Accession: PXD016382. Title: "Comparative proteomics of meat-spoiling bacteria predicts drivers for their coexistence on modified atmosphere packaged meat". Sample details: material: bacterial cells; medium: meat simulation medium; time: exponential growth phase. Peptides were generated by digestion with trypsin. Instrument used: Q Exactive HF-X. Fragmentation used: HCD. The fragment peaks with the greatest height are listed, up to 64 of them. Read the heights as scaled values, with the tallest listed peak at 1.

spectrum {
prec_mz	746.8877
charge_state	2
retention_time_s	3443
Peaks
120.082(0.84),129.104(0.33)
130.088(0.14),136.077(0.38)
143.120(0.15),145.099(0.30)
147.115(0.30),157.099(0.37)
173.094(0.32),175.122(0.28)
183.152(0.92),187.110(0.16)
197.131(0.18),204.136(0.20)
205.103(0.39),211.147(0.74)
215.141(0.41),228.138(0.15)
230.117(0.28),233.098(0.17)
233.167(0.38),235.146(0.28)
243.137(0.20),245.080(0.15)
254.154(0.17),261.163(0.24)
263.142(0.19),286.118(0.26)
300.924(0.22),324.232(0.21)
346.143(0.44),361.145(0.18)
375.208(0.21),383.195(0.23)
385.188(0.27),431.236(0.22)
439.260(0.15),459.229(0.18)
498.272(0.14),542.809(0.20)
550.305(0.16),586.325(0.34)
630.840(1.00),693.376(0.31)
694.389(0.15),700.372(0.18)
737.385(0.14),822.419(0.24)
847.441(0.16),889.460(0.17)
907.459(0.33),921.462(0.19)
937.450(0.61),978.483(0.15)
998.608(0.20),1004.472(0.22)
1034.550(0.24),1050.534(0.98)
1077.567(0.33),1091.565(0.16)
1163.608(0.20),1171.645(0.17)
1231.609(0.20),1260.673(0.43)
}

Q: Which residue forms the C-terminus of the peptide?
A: Arginine, symbol R.

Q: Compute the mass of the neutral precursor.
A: 1491.761 Da, i.e. (m/z − 1.00728) × 2.

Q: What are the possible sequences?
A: TMPILDESGNLFR, 99%

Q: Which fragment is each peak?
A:
175.122 y1
693.376 y6
822.419 y7
937.450 y8
1050.534 y9
1260.673 y11
630.840 y11^2+
233.098 b2
205.103 a2
324.232 int PIL
375.208 int NLF
439.260 int PILD
120.082 immonium F

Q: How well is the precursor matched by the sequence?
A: By calculation the m/z is 746.8769, which means an error of +14.5 ppm.

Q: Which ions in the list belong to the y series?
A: y1, y6, y7, y8, y9 and y11.